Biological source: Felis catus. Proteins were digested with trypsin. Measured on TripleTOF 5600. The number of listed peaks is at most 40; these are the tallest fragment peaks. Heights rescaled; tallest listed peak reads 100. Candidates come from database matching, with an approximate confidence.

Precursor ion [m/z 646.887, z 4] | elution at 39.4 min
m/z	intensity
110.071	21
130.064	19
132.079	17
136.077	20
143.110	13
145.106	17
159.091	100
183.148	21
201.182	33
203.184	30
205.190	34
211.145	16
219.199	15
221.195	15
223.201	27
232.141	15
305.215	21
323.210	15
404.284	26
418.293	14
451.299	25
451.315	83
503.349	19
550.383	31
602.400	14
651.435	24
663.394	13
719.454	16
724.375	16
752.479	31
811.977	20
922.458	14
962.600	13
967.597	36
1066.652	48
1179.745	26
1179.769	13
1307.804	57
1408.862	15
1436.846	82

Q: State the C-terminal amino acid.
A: K (lysine).

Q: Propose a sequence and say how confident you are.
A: [+304.2054]-TK[+304.2054]EVLQEWPLTTVK[+304.2054]
Confidence: 99%

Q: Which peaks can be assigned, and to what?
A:
| m/z | ion |
|---|---|
| 159.091 | immonium W |
| 451.315 | y1 |
| 550.383 | y2 |
| 651.435 | y3 |
| 752.479 | y4 |
| 967.597 | b3 |
| 1066.652 | b4 |
| 1179.745 | b5 |
| 1307.804 | b6 |
| 1436.846 | b7 |

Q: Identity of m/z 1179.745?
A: m/z 1179.745 is b5: the first 5 residues (TKEVL), charge 1+.

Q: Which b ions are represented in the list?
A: b3, b4, b5, b6 and b7.

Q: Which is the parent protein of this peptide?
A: Talin 2 (TLN2, A0ABI7ZL41), residues 347 to 360.